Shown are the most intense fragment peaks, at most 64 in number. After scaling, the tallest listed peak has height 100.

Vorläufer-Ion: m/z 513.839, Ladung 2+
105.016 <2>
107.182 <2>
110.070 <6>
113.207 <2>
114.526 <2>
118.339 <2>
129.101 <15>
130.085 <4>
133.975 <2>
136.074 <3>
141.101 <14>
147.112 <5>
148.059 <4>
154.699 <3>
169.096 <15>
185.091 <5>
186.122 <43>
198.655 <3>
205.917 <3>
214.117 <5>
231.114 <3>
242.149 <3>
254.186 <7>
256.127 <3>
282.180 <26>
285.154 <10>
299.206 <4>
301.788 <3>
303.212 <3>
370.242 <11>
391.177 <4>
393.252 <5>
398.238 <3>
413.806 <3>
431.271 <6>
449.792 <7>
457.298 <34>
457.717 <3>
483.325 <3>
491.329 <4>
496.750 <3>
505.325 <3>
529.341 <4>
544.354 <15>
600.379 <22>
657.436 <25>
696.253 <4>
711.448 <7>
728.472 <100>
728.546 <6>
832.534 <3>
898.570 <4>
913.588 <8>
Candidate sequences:
- IK(cam)AIIQRK | 90%
Modified residues: carbamidomethylation on K2; Chemical formula: C46H87N15O11; Intensity explained: 56%; Backbone bonds with an ion: 7 of 7; Protein match: Two component transcriptional regulator, winged helix family (Fjoh_3460, A5FEA3); Protein positions: 117-124; Taxon: Flavobacterium johnsoniae; Measured neutral mass: 1025.663 Da
Assigned peaks: 129.101 y(1)-H2O, 130.085 y(1)-NH3, 147.112 y(1), 242.149 internal-IQ, 282.180 b(2)-NH3, 299.206 b(2), 303.212 y(2), 370.242 b(3), 431.271 y(3), 457.298 y(7) 2+, 483.325 b(4), 505.325 parent-NH3 2+, 544.354 y(4), 657.436 y(5), 711.448 y(6)-NH3, 728.472 y(6), 913.588 y(7)

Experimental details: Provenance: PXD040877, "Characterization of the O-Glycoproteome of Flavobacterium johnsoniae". Biological source: Flavobacterium johnsoniae UW101. Sample details: strain: UW101; material: soluble fraction; extract: SDS-PAGE gel bands, trypsin digest. Proteolysis was carried out with trypsin. These spectra were measured on Orbitrap Fusion Lumos.